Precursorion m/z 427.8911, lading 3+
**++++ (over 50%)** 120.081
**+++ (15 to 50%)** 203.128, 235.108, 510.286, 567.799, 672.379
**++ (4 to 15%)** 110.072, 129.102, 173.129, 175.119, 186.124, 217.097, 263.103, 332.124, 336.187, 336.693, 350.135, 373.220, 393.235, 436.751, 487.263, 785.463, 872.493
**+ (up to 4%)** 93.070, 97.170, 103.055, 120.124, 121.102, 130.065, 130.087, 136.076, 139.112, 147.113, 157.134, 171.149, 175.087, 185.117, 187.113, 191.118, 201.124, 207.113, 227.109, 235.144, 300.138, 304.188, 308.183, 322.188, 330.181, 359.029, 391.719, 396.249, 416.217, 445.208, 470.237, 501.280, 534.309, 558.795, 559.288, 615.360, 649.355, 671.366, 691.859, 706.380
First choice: FDFSIGKNPTR 99%
Mods: none
Chemical formula: C58H88N16O17
Calculated monoisotopic mass: 1280.6513 Da
Precursor mass error: +0.1 ppm
Matched intensity: 69%
Bonds covered: 9 of 10
Protein's organism: Drosophila melanogaster
Observed mass: 1280.651 Da
Marked peaks:
120.081 immonium F
235.108 a(2)
672.379 y(6)
510.286 y(9)^2
567.799 y(10)^2
263.103 b(2)
436.751 y(8)^2
373.220 y(3)
487.263 y(4)
393.235 y(7)^2
785.463 y(7)
336.693 y(6)^2
175.119 y(1)
872.493 y(8)
186.124 GK internal
350.135 DFS internal
173.129 SI-CO internal
332.124 DFS-H2O internal
615.360 y(5)
559.288 y(10)-NH3^2
501.280 y(9)-H2O^2
558.795 y(10)-H2O^2
187.113 y(3)^2
201.124 SI internal
308.183 y(5)^2
470.237 y(4)-NH3

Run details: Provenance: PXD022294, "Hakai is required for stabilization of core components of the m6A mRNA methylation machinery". The biological material was derived from Drosophila melanogaster. Sample details: strain: S2R+; material: cells; genotype: control knockdown (lacZ dsRNA). The digest was prepared with trypsin. The instrument in this experiment was Q Exactive Plus; ions were fragmented by HCD.